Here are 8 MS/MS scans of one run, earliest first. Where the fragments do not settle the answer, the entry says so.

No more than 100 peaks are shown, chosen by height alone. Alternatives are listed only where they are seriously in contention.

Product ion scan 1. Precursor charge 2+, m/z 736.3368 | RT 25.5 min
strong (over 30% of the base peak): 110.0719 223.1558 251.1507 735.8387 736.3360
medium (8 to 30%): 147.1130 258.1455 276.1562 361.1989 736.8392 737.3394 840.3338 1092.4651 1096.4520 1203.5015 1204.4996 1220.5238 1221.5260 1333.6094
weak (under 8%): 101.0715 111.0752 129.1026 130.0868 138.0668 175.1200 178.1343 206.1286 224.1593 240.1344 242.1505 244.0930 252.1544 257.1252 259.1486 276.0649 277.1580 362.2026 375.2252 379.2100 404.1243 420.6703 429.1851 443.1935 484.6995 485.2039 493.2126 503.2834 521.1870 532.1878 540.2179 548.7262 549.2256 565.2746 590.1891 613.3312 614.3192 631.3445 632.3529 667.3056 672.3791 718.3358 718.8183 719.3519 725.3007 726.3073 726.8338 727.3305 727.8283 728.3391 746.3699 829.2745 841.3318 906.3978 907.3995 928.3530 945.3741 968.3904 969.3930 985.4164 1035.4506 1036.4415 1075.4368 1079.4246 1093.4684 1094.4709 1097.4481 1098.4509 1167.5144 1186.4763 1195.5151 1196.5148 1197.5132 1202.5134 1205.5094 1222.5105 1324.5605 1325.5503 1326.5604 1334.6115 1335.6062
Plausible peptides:
  HLQGEC(cam)DQQVEK at M+1	secure
Labelled peaks:
101.0715,imm. Q
110.0719,imm. H
111.0752,imm. H isotope
129.1026,y1-H2O
130.0868,y1-NH3
147.1130,y1
223.1558,a2
224.1593,a2 isotope
242.1505,internal LQ
244.0930,internal DQ
251.1507,b2
252.1544,b2 isotope
257.1252,internal QQ
258.1455,y2-H2O
259.1486,y2-H2O isotope
276.0649,internal C(cam)D
276.1562,y2
277.1580,y2 isotope
361.1989,b3-H2O
362.2026,b3-H2O isotope
375.2252,y3
379.2100,b3
404.1243,internal C(cam)DQ
420.6703,b7++
484.6995,b8++
485.2039,b8++ isotope
503.2834,y4
540.2179,b9-NH3++
548.7262,b9++
549.2256,b9++ isotope
565.2746,b5
613.3312,y5-H2O
614.3192,y5-NH3
631.3445,y5
632.3529,y5 isotope
667.3056,y11++
725.3007,b6
726.3073,b6 isotope
726.8338,prec-H2O++
727.3305,prec-NH3++
727.8283,prec-NH3++ isotope
735.8387,prec++
736.3360,prec++ isotope
736.8392,prec++ 2nd isotope
737.3394,prec++ 3rd isotope
746.3699,y6
840.3338,b7
841.3318,b7 isotope
906.3978,y7
907.3995,y7 isotope
968.3904,b8
969.3930,b8 isotope
1035.4506,y8
1075.4368,y9-NH3
1079.4246,b9-NH3
1092.4651,y9
1093.4684,y9 isotope
1094.4709,y9 2nd isotope
1096.4520,b9
1097.4481,b9 isotope
1098.4509,b9 2nd isotope
1195.5151,b10
1196.5148,b10 isotope
1197.5132,b10 2nd isotope
1202.5134,y10-H2O
1203.5015,y10-NH3
1204.4996,y10-NH3 isotope
1205.5094,y10-NH3 2nd isotope
1220.5238,y10
1221.5260,y10 isotope
1324.5605,b11
1333.6094,y11
1334.6115,y11 isotope
1335.6062,y11 2nd isotope

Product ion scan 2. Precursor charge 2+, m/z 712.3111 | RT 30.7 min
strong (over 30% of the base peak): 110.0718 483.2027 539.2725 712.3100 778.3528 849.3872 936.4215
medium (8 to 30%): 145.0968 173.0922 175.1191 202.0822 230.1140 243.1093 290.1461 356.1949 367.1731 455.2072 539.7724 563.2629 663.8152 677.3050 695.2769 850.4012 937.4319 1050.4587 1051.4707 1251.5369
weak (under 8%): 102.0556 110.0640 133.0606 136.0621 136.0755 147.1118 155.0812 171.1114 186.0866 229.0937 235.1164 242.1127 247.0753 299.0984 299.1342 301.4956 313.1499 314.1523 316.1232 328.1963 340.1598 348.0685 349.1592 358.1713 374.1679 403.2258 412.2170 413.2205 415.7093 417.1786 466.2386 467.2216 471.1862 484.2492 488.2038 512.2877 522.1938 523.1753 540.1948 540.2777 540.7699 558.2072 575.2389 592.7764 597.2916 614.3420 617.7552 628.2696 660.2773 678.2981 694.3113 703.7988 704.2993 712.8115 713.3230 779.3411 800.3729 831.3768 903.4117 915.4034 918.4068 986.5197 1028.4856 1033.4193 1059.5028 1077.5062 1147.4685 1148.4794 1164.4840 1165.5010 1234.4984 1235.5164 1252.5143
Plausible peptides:
  ATSNNSATNC(cam)IDR	probable
Labelled peaks:
145.0968,a2
155.0812,b2-H2O
173.0922,b2
175.1191,y1
202.0822,internal SN
229.0937,internal NN
242.1127,b3-H2O
290.1461,y2
316.1232,internal SNN
374.1679,b4
403.2258,y3
471.1862,b5-NH3
488.2038,b5
563.2629,y4
575.2389,b6
617.7552,y11-NH3++
628.2696,b7-H2O
660.2773,y5-NH3
677.3050,y5
703.7988,prec-NH3++
704.2993,prec-NH3++ isotope
778.3528,y6
831.3768,y7-H2O
849.3872,y7
918.4068,y8-H2O
936.4215,y8
937.4319,y8 isotope
1050.4587,y9
1051.4707,y9 isotope
1147.4685,y10-NH3
1148.4794,y10-NH3 isotope
1234.4984,y11-NH3
1251.5369,y11

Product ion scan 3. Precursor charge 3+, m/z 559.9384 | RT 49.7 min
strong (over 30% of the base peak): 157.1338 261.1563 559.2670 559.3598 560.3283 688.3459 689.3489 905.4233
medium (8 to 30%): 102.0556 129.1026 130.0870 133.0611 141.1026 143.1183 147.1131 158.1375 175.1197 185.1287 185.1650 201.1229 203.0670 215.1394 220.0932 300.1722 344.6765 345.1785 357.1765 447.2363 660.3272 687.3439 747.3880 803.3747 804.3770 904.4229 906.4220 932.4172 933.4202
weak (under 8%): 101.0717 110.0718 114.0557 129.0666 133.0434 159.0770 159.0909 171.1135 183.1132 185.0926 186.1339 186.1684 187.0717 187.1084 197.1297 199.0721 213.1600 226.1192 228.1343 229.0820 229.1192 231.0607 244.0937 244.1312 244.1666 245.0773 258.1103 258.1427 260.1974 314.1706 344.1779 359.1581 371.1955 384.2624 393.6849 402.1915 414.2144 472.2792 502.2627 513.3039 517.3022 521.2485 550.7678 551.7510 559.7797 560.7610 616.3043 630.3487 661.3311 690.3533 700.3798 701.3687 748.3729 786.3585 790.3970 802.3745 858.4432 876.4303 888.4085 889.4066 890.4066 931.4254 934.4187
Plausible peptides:
  K(cam)VVEC(cam)EETEELQK	outside chance
Labelled peaks:
101.0717,imm. Q
102.0556,imm. E
129.1026,y1-H2O
130.0870,y1-NH3
133.0434,imm. C(cam)
147.1131,y1
258.1427,y2-NH3
384.2624,b3
513.3039,b4
517.3022,y4
747.3880,y6
802.3745,b6
876.4303,y7
931.4254,b7

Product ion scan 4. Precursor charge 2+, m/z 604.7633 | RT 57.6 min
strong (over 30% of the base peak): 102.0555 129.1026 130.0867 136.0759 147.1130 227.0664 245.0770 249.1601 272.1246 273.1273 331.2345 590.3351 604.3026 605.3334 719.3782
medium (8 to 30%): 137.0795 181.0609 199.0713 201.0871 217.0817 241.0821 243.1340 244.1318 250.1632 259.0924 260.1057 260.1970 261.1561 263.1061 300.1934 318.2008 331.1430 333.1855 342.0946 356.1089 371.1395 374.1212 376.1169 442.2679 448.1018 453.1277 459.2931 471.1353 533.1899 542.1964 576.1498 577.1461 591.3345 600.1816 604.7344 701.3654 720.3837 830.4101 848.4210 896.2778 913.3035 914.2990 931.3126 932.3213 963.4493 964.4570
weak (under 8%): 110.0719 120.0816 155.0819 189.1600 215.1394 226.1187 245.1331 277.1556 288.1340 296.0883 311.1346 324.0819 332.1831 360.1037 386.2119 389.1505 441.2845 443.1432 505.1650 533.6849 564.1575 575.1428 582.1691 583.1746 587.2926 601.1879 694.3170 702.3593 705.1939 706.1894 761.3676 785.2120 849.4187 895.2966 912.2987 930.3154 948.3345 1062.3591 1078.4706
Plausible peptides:
  EDDEEMQALK at M+1	secure
Labelled peaks:
102.0555,a1
129.1026,y1-H2O
130.0867,y1-NH3
147.1130,y1
217.0817,a2
227.0664,b2-H2O
241.0821,internal EE-H2O
245.0770,b2
259.0924,internal EE
260.1057,internal MQ
260.1970,y2
331.1430,internal MQA
331.2345,y3
342.0946,b3-H2O
356.1089,internal DEE-H2O
360.1037,b3
371.1395,internal EMQ-H2O
374.1212,internal DEE
389.1505,internal EMQ
441.2845,y4-H2O
442.2679,y4-NH3
459.2931,y4
471.1353,b4-H2O
590.3351,y5
591.3345,y5 isotope
600.1816,b5-H2O
601.1879,b5-H2O isotope
701.3654,y6-H2O
719.3782,y6
720.3837,y6 isotope
830.4101,y7-H2O
848.4210,y7
849.4187,y7 isotope
930.3154,b8-H2O
931.3126,b8-H2O isotope
932.3213,b8-H2O 2nd isotope
948.3345,b8
963.4493,y8
964.4570,y8 isotope
1078.4706,y9

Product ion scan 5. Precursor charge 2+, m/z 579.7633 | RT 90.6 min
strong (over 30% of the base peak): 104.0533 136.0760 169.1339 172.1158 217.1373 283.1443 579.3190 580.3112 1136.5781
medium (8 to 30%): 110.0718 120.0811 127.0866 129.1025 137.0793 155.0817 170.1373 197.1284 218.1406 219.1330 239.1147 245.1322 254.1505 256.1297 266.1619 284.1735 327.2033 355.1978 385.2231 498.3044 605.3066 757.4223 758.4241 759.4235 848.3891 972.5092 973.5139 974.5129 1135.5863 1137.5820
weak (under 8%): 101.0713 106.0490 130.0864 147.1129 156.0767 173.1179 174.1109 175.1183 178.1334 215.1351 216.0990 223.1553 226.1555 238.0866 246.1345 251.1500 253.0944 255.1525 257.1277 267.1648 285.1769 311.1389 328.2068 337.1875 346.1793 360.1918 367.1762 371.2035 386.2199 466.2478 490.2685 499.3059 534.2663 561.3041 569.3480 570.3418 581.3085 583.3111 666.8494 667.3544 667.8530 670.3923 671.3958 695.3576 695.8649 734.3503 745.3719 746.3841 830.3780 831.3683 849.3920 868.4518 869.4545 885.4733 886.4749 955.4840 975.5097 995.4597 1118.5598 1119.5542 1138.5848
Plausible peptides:
  YFNEAYSHK	secure
Labelled peaks:
110.0718,imm. H
120.0811,imm. F
129.1025,y1-H2O
130.0864,y1-NH3
136.0760,imm. Y
137.0793,imm. Y isotope
147.1129,y1
266.1619,y2-H2O
267.1648,y2-H2O isotope
283.1443,a2
284.1735,y2
285.1769,y2 isotope
311.1389,b2
371.2035,y3
534.2663,y4
605.3066,y5
734.3503,y6
830.3780,y7-H2O
831.3683,y7-NH3
848.3891,y7
849.3920,y7 isotope
995.4597,y8

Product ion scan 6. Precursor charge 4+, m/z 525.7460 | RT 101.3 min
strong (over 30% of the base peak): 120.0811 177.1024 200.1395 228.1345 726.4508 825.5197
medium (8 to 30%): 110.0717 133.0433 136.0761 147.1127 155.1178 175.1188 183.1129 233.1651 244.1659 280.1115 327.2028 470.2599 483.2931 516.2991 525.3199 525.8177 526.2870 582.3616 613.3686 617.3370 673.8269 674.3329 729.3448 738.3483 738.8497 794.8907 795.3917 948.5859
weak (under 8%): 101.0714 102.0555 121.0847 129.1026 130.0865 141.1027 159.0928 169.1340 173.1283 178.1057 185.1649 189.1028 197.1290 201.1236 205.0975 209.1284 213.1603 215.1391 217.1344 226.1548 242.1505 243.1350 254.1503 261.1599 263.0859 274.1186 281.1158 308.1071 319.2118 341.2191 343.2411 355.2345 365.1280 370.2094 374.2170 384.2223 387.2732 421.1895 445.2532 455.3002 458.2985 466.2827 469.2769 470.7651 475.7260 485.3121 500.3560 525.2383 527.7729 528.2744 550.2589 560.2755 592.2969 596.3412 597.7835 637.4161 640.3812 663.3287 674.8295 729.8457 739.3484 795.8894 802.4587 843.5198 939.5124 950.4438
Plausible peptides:
  GFC(cam)FLEYEDHK(cam)TAAQAR	probable
Labelled peaks:
101.0714,imm. Q
102.0555,imm. E
110.0717,imm. H
120.0811,imm. F
121.0847,imm. F isotope
133.0433,imm. C(cam)
136.0761,imm. Y
175.1188,y1
177.1024,a2
178.1057,a2 isotope
205.0975,b2
365.1280,b3
374.2170,y3
421.1895,internal C(cam)FL
445.2532,y4
470.2599,y8++
470.7651,y8++ isotope
527.7729,y9++
528.2744,y9++ isotope
592.2969,y10++
617.3370,y6
673.8269,y11++
674.3329,y11++ isotope
674.8295,y11++ 2nd isotope
729.3448,y12-H2O++
729.8457,y12-H2O++ isotope
738.3483,y12++
738.8497,y12++ isotope
739.3484,y12++ 2nd isotope
794.8907,y13++
795.3917,y13++ isotope
795.8894,y13++ 2nd isotope
802.4587,y7
939.5124,y8

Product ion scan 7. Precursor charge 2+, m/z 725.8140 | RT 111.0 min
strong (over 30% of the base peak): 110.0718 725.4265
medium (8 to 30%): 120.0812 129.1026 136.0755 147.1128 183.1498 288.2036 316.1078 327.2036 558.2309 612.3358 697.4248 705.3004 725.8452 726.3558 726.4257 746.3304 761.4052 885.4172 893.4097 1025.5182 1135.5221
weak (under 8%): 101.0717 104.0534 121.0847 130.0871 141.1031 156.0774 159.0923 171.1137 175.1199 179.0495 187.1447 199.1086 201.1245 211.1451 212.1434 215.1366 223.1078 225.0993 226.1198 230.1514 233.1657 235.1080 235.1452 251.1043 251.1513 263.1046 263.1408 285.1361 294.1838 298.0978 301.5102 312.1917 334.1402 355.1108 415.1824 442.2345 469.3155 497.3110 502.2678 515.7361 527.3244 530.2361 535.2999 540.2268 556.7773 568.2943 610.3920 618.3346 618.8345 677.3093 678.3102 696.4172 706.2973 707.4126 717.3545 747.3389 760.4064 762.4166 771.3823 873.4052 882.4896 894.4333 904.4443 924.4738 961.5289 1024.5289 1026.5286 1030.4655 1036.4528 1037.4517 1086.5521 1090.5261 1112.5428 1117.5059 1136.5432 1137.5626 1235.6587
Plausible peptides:
  DFASHFPAYVHC(cam)	secure
Labelled peaks:
110.0718,imm. H
120.0812,imm. F
121.0847,imm. F isotope
136.0755,imm. Y
179.0495,y1
235.1080,a2
263.1046,b2
298.0978,y2-H2O
316.1078,y2
334.1402,b3
415.1824,y3
515.7361,y8++
530.2361,a5
540.2268,b5-H2O
558.2309,b5
568.2943,internal PAYVH
677.3093,a6
678.3102,a6 isotope
705.3004,b6
706.2973,b6 isotope
746.3304,y6
747.3389,y6 isotope
873.4052,b8
893.4097,y7
1030.4655,y8
1036.4528,b9
1037.4517,b9 isotope
1117.5059,y9
1135.5221,b10

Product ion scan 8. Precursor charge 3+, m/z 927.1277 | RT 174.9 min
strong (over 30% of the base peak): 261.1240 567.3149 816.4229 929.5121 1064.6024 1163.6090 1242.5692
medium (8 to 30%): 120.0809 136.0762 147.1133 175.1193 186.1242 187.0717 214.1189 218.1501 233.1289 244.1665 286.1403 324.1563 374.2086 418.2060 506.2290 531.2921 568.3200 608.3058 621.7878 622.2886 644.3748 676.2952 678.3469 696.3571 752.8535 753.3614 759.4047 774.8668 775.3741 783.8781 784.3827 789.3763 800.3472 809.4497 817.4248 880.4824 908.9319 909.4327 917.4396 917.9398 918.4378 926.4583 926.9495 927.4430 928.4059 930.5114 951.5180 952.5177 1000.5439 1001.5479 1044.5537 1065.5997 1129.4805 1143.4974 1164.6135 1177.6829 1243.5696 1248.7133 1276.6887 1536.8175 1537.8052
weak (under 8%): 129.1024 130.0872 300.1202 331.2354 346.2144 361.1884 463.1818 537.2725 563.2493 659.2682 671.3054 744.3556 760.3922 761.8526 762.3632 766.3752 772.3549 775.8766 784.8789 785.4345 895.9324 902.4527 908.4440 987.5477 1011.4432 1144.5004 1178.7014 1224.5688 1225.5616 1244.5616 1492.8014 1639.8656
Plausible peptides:
  IPVDDMEQTNVPYIYAIGDILQDR at M+1	secure
Labelled peaks:
136.0762,imm. Y
175.1193,y1
286.1403,internal IGD
374.2086,internal PYI
418.2060,y3
531.2921,y4
537.2725,internal PYIY
608.3058,internal PYIYA
644.3748,y5
671.3054,b6
759.4047,y6
760.3922,y13-NH3++
772.3549,a7
800.3472,b7
809.4497,y14-H2O++
816.4229,y7
817.4248,y7 isotope
929.5121,y8
930.5114,y8 isotope
1000.5439,y9
1001.5479,y9 isotope
1011.4432,b9-H2O
1143.4974,b10
1144.5004,b10 isotope
1163.6090,y10
1164.6135,y10 isotope
1224.5688,b11-H2O
1225.5616,b11-H2O isotope
1242.5692,b11
1243.5696,b11 isotope
1276.6887,y11
1536.8175,y13

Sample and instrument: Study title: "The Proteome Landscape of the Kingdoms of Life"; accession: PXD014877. Proteins were proteolysed with trypsin. Precursors were fragmented using HCD; instrument: Q Exactive.